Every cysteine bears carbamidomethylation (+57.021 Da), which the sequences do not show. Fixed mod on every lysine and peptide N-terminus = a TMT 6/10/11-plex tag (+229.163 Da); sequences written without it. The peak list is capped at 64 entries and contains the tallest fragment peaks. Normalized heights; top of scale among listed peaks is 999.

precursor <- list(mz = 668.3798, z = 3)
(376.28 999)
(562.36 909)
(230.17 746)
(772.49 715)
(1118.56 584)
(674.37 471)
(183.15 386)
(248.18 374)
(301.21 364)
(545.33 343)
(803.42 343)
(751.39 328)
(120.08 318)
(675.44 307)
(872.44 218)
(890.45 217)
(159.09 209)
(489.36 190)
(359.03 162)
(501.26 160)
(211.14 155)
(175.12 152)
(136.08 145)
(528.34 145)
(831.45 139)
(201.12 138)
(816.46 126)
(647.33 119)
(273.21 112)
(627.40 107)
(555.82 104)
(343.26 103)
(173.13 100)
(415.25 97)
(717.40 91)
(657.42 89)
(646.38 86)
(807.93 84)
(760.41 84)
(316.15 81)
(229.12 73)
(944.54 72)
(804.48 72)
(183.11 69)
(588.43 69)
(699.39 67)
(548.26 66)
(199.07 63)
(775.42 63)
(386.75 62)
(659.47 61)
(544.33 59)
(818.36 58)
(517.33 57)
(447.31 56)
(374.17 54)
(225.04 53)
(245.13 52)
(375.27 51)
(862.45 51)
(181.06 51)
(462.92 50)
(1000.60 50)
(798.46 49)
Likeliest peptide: APFEESLDLPLWK
Certainty: firm
Formula: C90[13C]8H149N17[15N]2O25
Calculated monoisotopic mass: 2002.1181 Da
Error: -0.3 ppm
Intensity explained: 69%
Bond coverage: 11 of 12
Source protein: Protein mono-ADP-ribosyltransferase PARP14 (PARP14, Q460N5)
Taxon: Homo sapiens
Observed mass: 2002.118 Da
Stretches of unproven order: P2-F3
Peak assignments: {"120.08": "imm(F)", "159.09": "imm(W)", "173.13": "internal-SL-CO", "183.11": "internal-SL-H2O", "183.15": "internal-LP-CO", "201.12": "internal-SL", "211.14": "internal-LP", "229.12": "internal-LD", "230.17": "tag ion", "245.13": "internal-PF", "273.21": "a1", "301.21": "b1", "316.15": "internal-SLD", "374.17": "internal-PFE", "376.28": "y1", "386.75": "y4^2+", "517.33": "a3", "545.33": "b3", "562.36": "y2", "646.38": "a4", "674.37": "b4", "675.44": "y3", "772.49": "y4", "775.42": "a5", "803.42": "b5", "862.45": "a6", "872.44": "b6-H2O", "890.45": "b6", "1000.60": "y6", "1118.56": "b8"}

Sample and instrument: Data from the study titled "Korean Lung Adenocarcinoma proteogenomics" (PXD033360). Sampled organism(s): Homo sapiens. Experimental condition: material: lung tissue; clinical group: never-smoker lung adenocarcinoma without EGFR or ALK alteration; extract: tryptic peptides, high-pH reversed-phase fraction, global proteome; fraction: 1. Digestion: trypsin. MS2 spectra: HCD, acquired on Q Exactive.